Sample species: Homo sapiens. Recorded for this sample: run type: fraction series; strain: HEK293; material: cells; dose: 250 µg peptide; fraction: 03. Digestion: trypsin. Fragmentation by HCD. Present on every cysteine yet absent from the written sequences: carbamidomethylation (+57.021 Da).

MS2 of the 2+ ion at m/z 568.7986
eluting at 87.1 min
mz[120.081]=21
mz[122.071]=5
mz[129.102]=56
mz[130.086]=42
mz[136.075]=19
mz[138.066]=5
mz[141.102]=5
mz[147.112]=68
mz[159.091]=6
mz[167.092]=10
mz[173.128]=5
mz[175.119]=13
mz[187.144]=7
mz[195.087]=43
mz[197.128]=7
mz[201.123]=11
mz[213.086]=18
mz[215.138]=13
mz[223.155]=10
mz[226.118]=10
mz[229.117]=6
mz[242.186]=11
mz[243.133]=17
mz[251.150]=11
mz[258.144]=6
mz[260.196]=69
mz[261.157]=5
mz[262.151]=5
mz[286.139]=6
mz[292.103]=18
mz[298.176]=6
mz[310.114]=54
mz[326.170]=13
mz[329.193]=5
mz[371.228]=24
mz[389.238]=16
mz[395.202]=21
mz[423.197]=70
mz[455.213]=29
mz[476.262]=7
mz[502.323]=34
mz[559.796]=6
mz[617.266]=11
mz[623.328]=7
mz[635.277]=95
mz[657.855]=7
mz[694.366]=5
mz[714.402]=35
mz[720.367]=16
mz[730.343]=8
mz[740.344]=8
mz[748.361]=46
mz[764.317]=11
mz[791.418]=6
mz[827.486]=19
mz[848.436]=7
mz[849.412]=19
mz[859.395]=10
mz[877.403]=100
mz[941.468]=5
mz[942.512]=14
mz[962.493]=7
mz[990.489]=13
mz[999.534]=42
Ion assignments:
y1-H2O 129.102
y1-NH3 130.086
y1 147.112
a2 167.092
b2 195.087
int(DL-CO) 201.123
int(PD) 213.086
int(IQ[Deamidated]-CO) 215.138
int(DL) 229.117
y2-H2O 242.186
int(IQ[Deamidated]) 243.133
y2 260.196
int(GDL) 286.139
b3-H2O 292.103
b3 310.114
int(DLP) 326.170
y3-H2O 371.228
y3 389.238
a4 395.202
b4 423.197
int(PDIQ[Deamidated]) 455.213
y4 502.323
parent-H2O 2+ 559.796
b6-H2O 617.266
b6 635.277
y6 714.402
a7 720.367
b7 748.361
y7 827.486
a8 849.412
b8-H2O 859.395
b8 877.403
y8 942.512
a9 962.493
b9 990.489
y9 999.534
Peptide candidates: {"HGDLPDIQ[Deamidated]IK": "99%"}
Modifications: deamidation on Q8 | Calculated mass: 1135.5873 Da | Explained intensity: 83% | Cleavages seen: 8 of 9 | Species: Homo sapiens | Measured neutral mass: 1135.583 Da | Order not fixed by the main ion series: P5-D6